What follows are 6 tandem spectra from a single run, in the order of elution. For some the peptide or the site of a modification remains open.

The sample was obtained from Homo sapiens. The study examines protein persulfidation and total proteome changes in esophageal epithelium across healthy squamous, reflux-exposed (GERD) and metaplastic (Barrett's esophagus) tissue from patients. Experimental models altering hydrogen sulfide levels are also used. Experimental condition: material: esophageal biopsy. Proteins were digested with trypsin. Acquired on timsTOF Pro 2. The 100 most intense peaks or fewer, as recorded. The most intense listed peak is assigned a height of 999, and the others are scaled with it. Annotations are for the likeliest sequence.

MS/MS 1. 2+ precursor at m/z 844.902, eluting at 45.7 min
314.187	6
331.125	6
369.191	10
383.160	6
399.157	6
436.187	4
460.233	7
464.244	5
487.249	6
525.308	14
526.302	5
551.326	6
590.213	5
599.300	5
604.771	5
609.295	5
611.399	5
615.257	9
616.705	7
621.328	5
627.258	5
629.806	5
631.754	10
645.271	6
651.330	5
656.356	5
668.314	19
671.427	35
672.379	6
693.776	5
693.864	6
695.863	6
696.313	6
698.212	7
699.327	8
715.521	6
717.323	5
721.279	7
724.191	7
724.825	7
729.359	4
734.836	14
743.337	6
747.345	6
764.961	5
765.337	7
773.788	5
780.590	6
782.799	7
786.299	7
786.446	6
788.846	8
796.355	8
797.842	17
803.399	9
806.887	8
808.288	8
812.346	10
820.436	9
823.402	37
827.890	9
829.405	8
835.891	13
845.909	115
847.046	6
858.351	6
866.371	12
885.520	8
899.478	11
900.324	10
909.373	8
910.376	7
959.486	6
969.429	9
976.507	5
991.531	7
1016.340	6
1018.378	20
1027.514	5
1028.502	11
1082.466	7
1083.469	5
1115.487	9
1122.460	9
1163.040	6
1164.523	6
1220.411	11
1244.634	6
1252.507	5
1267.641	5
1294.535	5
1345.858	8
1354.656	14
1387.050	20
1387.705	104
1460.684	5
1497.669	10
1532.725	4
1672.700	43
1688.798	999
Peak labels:
mz,ion
671.427,y6
786.446,y7
1387.705,y12
645.271,b6
1018.378,b9
1027.514,y9-NH3
627.258,b6-H2O
1497.669,b14-NH3
835.891,precursor-H2O++
1688.798,precursor
Leading candidate: GEDLTEEEDGGIIRR
Estimated confidence: uncertain, 60%

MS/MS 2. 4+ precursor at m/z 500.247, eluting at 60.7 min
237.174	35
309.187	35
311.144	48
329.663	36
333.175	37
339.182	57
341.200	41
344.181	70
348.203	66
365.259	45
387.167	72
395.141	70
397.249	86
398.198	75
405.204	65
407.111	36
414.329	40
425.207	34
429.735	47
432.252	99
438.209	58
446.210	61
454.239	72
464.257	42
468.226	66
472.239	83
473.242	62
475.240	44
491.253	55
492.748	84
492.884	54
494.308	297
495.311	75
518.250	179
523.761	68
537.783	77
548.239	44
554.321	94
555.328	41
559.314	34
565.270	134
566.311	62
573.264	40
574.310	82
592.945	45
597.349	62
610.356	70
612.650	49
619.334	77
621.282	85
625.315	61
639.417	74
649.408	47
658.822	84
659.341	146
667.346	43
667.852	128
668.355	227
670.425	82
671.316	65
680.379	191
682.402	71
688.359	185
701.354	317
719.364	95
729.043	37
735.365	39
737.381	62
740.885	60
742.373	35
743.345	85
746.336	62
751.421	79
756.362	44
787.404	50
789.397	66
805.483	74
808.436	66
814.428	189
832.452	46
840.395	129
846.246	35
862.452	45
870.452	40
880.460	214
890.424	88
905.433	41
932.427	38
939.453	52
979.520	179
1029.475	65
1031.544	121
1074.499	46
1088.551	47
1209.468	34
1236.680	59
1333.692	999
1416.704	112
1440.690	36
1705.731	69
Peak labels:
mz,ion
397.249,y3
494.308,y4
680.379,y5
751.421,y6
880.460,y7
1333.692,y12
667.346,y12++
740.885,y13++
518.250,b5
862.452,y7-H2O
387.167,b4-H2O
1440.690,b14-CH4SO
348.203,PHI internal
454.239,PGGNK internal
495.311,y4 13C
Leading candidate: YGPSLM(ox)PGGNKEAWPHIK
Estimated confidence: probable, 90%
Theoretical neutral mass: 1996.9829 Da
Explained intensity: 29%
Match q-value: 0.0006
Protein: 6-phosphogluconate dehydrogenase, decarboxylating (PGD, P52209)
Protein positions: 137-154

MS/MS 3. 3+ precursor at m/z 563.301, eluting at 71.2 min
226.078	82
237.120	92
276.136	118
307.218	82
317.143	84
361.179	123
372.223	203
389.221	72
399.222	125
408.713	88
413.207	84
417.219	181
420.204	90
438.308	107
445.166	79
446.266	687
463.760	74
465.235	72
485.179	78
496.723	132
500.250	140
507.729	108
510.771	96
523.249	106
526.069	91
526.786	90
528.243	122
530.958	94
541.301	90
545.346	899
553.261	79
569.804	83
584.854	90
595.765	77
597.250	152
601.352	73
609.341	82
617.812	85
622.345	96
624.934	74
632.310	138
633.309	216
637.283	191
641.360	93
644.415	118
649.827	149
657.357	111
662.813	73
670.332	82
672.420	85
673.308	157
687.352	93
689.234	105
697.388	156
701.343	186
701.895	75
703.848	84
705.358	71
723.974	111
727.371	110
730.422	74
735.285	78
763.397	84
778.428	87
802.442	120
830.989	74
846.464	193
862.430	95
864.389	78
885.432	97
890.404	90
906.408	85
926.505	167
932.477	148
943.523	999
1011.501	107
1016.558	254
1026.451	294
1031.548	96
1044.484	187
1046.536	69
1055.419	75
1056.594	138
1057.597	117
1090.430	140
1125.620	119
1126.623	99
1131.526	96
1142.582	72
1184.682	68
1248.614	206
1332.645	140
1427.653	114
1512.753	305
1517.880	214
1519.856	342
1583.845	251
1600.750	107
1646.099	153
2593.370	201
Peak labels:
mz,ion
446.266,y4
545.346,y5
644.415,y6
846.464,y8
943.523,y9
1056.594,y10
1184.682,y11
632.310,b5
465.235,b8++
1044.484,b9
926.505,y9-NH3
657.357,y12-H2O++
778.428,y14-H2O++
226.078,b2-H2O
727.371,b6-H2O
413.207,b7-NH3++
389.221,LM(ox)K internal
1057.597,y10 13C
Leading candidate: NELM(ox)KLPSDVVTAVR
Estimated confidence: secure, 99%
Theoretical neutral mass: 1686.8975 Da
Explained intensity: 30%
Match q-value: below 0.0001
Protein: Ornithine aminotransferase, mitochondrial (OAT, P04181)
Protein positions: 358-372

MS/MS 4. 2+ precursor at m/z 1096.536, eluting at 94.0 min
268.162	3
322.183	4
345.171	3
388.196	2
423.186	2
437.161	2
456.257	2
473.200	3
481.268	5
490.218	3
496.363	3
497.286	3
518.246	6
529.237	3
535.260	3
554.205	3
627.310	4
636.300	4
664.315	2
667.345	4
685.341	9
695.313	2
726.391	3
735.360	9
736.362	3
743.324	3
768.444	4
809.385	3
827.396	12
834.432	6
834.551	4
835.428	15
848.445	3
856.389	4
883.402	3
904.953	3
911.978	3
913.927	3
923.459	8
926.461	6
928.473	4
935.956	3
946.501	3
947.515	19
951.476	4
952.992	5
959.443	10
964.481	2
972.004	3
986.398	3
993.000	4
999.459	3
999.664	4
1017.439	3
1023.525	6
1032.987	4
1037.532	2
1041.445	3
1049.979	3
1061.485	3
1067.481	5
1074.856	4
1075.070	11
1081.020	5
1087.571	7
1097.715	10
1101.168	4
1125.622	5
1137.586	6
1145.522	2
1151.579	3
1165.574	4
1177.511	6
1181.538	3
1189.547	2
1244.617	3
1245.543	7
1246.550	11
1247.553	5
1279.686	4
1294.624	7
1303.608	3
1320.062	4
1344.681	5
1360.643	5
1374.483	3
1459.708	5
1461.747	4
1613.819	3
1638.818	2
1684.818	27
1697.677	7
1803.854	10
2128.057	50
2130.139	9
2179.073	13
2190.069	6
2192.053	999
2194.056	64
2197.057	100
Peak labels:
mz,ion
322.183,y2
685.341,y5
827.396,y7
926.461,y8
1245.543,y11
636.300,b6
735.360,b7
834.432,b8
947.515,b9
1151.579,b11
935.956,b18++
809.385,y7-H2O
1087.571,b11-CH4SO
736.362,b7 13C
Leading candidate: AGYTDKVVIGM(ox)DVAASEFFR
Estimated confidence: uncertain, 60%

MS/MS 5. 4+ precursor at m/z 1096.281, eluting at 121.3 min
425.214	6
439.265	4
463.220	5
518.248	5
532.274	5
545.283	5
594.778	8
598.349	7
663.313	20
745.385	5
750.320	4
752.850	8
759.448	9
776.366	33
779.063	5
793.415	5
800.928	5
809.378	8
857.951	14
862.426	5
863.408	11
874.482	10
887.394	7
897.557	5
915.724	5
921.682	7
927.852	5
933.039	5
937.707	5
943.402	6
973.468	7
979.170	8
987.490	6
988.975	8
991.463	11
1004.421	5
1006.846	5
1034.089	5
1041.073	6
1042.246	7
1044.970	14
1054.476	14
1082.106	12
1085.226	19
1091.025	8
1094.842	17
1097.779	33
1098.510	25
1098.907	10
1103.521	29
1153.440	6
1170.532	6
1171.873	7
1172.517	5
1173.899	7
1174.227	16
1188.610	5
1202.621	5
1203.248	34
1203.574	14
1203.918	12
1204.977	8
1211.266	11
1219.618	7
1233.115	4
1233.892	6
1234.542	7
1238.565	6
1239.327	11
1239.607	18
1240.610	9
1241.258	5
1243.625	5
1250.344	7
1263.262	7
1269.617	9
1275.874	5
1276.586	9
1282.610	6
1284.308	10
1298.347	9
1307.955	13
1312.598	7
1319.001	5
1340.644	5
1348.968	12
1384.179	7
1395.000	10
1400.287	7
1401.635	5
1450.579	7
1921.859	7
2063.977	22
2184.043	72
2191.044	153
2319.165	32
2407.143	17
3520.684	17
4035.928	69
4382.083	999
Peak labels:
mz,ion
800.928,y14++
857.951,y15++
988.975,y17++
2063.977,y18
752.850,b13++
809.378,b14++
1103.521,b20++
1044.970,b19-H2O++
Leading candidate: TLYDAELSQMQSHISDTSVVLSM(ox)DNNRSLDLDSIIAEVR
Estimated confidence: uncertain, 55%

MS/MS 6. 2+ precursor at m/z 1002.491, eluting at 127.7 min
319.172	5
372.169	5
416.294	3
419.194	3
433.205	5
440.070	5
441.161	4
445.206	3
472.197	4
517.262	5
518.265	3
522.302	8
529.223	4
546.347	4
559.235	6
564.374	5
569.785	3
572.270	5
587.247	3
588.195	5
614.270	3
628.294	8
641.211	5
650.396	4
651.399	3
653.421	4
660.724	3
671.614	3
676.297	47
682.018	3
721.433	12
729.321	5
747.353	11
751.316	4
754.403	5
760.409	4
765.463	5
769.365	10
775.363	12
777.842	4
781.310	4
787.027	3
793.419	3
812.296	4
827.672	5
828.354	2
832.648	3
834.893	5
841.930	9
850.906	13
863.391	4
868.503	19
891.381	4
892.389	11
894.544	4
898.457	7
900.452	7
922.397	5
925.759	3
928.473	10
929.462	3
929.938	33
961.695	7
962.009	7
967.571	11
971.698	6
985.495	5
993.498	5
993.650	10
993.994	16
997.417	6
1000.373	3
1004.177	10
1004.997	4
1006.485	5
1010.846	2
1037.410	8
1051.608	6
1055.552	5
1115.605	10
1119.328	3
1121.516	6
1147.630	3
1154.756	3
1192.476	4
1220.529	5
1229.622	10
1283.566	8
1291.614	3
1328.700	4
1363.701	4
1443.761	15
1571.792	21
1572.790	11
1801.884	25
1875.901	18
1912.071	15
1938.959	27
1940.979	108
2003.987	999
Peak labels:
mz,ion
416.294,y3
650.396,y5
721.433,y6
868.503,y7
967.571,y8
1229.622,y10
1328.700,y11
1571.792,y13
850.906,y14++
900.452,y15++
433.205,b4
676.297,b6
775.363,b7
1037.410,b9
1283.566,b11
546.347,y4-NH3
993.498,precursor-H2O++
993.994,precursor-NH3++
2003.987,precursor
651.399,y5 13C
1572.790,y13 13C
Leading candidate: FGVEQDVDM(ox)VFASFIRK
Estimated confidence: probable, 90%
Theoretical neutral mass: 2002.9822 Da
Explained intensity: 67%
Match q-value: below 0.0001
Protein: Pyruvate kinase PKM (PKM, P14618)
Protein positions: 231-247